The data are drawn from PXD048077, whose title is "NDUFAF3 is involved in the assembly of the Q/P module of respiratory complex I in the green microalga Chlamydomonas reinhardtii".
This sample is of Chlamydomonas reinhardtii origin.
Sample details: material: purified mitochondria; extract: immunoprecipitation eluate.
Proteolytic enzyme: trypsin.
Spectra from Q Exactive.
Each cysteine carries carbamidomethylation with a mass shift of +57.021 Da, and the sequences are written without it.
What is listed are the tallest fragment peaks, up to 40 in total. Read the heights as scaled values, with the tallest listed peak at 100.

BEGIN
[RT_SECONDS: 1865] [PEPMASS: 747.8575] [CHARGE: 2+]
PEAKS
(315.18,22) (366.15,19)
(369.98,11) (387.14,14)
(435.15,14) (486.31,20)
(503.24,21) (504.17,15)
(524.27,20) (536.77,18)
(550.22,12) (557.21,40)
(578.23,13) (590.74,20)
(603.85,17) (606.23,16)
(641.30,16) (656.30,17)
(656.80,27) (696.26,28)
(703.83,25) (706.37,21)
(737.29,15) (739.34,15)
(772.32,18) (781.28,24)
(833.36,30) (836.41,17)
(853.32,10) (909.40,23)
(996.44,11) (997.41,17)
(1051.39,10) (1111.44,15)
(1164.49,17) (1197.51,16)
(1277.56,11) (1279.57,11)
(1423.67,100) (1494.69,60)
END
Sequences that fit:
1. ALLNSSHMYMEAK (prob. 0.99)
Monoisotopic mass: 1493.7007 Da
Error: -0.1 ppm
Share of listed intensity explained: 30%
Bond coverage: 6 of 12
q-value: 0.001
Protein match: Dihydrolipoyl dehydrogenase (CHLRE_18g749847v5, A8J1T4)
Protein's organism: Chlamydomonas reinhardtii
Observed mass: 1493.700 Da
Order not fixed by the main ion series: N4-S5, H7-M8, Y9-E11, A12-K13
Fragment annotation:
* 641.30 = y_5
* 909.40 = y_7
* 996.44 = y_8
* 1197.51 = y_10
* 1423.67 = y_12
* 1277.56 = b_11
* 590.74 = y_10-NH3²⁺
* 703.83 = y_12-NH3²⁺
* 836.41 = b_8-H2O
* 739.34 = precursor-NH3²⁺